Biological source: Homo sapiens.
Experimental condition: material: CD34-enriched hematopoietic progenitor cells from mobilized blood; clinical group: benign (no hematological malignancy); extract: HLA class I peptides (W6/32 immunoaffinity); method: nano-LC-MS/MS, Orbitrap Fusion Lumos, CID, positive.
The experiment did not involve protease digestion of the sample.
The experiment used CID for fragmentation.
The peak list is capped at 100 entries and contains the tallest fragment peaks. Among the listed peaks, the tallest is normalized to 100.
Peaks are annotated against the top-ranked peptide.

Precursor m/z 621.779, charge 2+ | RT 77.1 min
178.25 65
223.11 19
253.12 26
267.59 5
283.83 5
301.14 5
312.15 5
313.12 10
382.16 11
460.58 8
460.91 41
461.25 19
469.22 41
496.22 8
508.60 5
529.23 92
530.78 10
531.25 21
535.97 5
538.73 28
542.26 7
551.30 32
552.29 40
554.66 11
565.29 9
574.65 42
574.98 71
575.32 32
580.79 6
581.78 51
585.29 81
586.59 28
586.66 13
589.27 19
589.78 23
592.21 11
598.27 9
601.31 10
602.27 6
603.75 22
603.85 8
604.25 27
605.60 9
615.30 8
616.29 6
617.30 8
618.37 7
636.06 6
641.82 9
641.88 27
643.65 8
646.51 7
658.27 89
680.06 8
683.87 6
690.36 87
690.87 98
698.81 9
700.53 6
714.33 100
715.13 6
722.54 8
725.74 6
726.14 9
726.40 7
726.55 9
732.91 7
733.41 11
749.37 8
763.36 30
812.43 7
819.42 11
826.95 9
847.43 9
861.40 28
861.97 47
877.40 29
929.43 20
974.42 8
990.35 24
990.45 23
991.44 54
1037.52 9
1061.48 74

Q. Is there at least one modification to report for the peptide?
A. No modifications to list.

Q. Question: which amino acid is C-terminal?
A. Tyrosine (Y)

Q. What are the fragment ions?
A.
* 253.12 = y2
* 382.16 = y3
* 529.23 = y4
* 658.27 = y5
* 585.29 = b5
* 714.33 = b6
* 861.40 = b7
* 990.45 = b8
* 1061.48 = b9

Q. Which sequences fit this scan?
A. EEVNIEFEAY, probability 0.99
Likely interfering peptide: SYNNFFRM(ox)F (2+, m/z 621.27): y2 313.12, y3 469.22, y4 616.29, y5 763.36, y6 877.40, b7 929.43, y7 991.44